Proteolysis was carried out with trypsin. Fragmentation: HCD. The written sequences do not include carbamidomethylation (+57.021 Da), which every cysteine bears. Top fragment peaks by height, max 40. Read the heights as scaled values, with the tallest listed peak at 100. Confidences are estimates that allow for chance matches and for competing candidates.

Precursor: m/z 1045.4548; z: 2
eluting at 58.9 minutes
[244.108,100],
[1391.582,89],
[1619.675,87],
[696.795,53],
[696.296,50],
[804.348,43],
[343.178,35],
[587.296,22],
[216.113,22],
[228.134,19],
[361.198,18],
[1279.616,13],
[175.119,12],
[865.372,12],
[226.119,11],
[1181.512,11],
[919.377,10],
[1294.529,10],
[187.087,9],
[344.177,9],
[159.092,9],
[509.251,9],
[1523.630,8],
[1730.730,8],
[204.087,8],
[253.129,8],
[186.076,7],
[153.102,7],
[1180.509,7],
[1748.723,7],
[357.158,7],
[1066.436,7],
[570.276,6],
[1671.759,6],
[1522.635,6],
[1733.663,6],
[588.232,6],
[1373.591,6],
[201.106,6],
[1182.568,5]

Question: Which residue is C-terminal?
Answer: Arginine (R).

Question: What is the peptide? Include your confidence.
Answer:
* GWVQPMPGGNFDGCPEWR: near certain, 99%

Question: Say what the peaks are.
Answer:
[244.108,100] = b2,
[1391.582,89] = y12,
[1619.675,87] = y14,
[696.795,53] = y12 2+ isotope,
[696.296,50] = y12 2+,
[804.348,43] = y6,
[343.178,35] = b3,
[587.296,22] = y4,
[216.113,22] = a2,
[228.134,19] = internal VQ,
[361.198,18] = y2,
[1279.616,13] = ?,
[175.119,12] = y1,
[865.372,12] = y15-H2O 2+,
[226.119,11] = internal QP,
[1181.512,11] = ?,
[919.377,10] = y7,
[1294.529,10] = y11,
[187.087,9] = ?,
[344.177,9] = y2-NH3,
[159.092,9] = imm W,
[509.251,9] = ?,
[1523.630,8] = y13 isotope,
[1730.730,8] = ?,
[204.087,8] = ?,
[253.129,8] = ?,
[186.076,7] = ?,
[153.102,7] = ?,
[1180.509,7] = ?,
[1748.723,7] = ?,
[357.158,7] = internal QPM,
[1066.436,7] = y8,
[570.276,6] = ?,
[1671.759,6] = ?,
[1522.635,6] = y13,
[1733.663,6] = ?,
[588.232,6] = ?,
[1373.591,6] = ?,
[201.106,6] = ?,
[1182.568,5] = ?

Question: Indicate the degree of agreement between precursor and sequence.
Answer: The m/z should be 1045.4540 in theory, so the error is +0.8 ppm.

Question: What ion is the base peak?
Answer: m/z 244.108, ion b2, the first 2 residues (GW), charge 1+.

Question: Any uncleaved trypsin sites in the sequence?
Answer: No missed cleavages.

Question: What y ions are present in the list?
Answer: y1, y2, y4, y6, y7, y8, y11, y12, y13 and y14.